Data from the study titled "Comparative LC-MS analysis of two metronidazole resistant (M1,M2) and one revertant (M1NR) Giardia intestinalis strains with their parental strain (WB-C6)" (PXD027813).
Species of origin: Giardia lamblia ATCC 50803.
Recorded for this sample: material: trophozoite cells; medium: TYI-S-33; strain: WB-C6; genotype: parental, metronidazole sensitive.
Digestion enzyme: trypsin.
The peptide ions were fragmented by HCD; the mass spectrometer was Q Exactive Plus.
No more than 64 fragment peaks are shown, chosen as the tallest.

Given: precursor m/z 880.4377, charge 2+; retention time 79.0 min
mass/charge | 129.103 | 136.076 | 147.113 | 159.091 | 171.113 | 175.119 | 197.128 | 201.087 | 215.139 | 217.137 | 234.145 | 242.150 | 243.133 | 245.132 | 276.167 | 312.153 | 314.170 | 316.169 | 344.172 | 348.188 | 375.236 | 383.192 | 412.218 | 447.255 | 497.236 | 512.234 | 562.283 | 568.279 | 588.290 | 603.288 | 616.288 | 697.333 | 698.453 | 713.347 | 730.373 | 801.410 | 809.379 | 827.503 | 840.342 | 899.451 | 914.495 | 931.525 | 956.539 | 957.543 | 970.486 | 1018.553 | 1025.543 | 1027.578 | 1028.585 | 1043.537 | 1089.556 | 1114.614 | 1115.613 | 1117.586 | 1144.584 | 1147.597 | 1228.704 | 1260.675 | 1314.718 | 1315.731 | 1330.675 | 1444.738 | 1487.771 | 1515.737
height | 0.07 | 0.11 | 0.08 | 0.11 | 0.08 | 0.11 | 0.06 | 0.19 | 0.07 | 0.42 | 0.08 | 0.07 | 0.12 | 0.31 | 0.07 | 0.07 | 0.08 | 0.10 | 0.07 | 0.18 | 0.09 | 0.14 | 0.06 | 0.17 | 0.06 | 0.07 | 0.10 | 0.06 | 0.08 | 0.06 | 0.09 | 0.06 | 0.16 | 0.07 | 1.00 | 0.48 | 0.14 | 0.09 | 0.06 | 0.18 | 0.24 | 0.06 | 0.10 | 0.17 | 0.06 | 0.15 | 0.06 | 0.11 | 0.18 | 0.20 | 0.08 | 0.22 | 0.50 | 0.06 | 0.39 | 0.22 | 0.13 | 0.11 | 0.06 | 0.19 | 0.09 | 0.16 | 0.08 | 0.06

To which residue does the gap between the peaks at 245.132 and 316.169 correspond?
The interval measures 71.037 and matches alanine (A), residue mass 71.037.

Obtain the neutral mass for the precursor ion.
1758.861 Da = 2 × (m/z − 1.00728).

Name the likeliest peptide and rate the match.
MLAGGWTELAPADVNSK
Match confidence: confident
Runners-up: none found

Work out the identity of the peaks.
y1: 147.113
y2: 234.145
y3: 348.188
y4: 447.255
y5: 562.283
y7: 730.373
y8: 801.410
y9: 914.495
y10: 1043.537
y11: 1144.584
y12: 1330.675
y15: 1515.737
b2: 245.132
b3: 316.169
b6: 616.288
y1-18: 129.103
y7-17: 713.347
a2: 217.137
internal EL-28: 215.139
internal LAG: 242.150
internal EL: 243.133
internal ELA: 314.170
internal PADV: 383.192
internal PADVN: 497.236
imm W: 159.091

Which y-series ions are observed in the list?
y1, y2, y3, y4, y5, y7, y8, y9, y10, y11, y12 and y15.

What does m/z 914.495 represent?
For m/z 914.495, the assignment is y9: the last 9 residues (LAPADVNSK), charge 1+.

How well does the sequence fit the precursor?
The error is -0.1 ppm, given a calculated m/z of 880.4378.

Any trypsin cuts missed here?
No, none.